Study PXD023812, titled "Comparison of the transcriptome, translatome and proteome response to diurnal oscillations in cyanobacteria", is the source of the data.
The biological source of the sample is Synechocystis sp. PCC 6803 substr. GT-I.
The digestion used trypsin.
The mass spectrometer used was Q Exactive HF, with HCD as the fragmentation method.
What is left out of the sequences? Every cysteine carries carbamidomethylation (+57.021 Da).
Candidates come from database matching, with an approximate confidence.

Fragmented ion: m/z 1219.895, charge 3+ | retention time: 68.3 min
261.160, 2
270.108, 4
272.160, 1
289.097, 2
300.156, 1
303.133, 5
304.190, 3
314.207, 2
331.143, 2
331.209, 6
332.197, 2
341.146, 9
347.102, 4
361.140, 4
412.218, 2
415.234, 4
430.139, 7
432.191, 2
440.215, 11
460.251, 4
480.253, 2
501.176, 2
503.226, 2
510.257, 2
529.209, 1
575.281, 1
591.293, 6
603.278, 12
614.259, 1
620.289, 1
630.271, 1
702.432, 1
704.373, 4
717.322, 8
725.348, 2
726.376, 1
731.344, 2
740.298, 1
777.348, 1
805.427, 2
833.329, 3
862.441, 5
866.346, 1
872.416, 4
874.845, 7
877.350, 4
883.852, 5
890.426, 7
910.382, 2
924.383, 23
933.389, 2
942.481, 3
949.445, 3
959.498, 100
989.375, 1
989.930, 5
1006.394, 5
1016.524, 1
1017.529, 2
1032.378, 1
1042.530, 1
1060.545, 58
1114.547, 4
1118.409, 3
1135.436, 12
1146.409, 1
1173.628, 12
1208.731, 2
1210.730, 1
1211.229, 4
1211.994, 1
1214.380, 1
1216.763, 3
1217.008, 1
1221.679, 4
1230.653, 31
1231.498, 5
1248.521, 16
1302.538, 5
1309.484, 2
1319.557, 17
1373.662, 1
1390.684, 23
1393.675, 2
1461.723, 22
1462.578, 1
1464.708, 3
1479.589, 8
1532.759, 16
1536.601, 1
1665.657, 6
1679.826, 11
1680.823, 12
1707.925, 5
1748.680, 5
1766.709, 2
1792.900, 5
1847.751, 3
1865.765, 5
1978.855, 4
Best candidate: PDQVYNCEELACGETVLFAACGITPGTLMEGVR (firm)
Molecular formula: C155H245N41O53S4
Calculated monoisotopic mass: 3656.6619 Da
Share of listed intensity explained: 76%
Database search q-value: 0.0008
Species: Synechocystis sp.
Termini: one end was not made by the enzyme
Order not fixed by the main ion series: P1-Q3, G31-R33
Fragment ions:
* 261.160 = int. LF
* 272.160 = int. GIT
* 289.097 = int. ACG
* 314.207 = int. TVL
* 331.143 = int. CGI
* 331.209 = y3
* 332.197 = int. LFA
* 341.146 = b3
* 347.102 = int. CGE
* 412.218 = a4
* 432.191 = int. CGIT
* 440.215 = b4
* 460.251 = y4
* 480.253 = y9^2
* 575.281 = a5
* 591.293 = y5
* 603.278 = b5
* 704.373 = y6
* 717.322 = b6
* 805.427 = y7
* 862.441 = y8
* 877.350 = b7
* 959.498 = y9
* 989.375 = b8-NH3
* 1006.394 = b8
* 1042.530 = y10-H2O
* 1060.545 = y10
* 1118.409 = b9-NH3
* 1135.436 = b9
* 1173.628 = y11
* 1230.653 = y12
* 1231.498 = b10-NH3
* 1248.521 = b10
* 1302.538 = b11-NH3
* 1319.557 = b11
* 1373.662 = y13-NH3
* 1390.684 = y13
* 1461.723 = y14
* 1479.589 = b12
* 1532.759 = y15
* 1536.601 = b13
* 1665.657 = b14
* 1679.826 = y16
* 1680.823 = y16 13C
* 1748.680 = b15-H2O
* 1766.709 = b15
* 1792.900 = y17
* 1847.751 = b16-H2O
* 1865.765 = b16
* 1978.855 = b17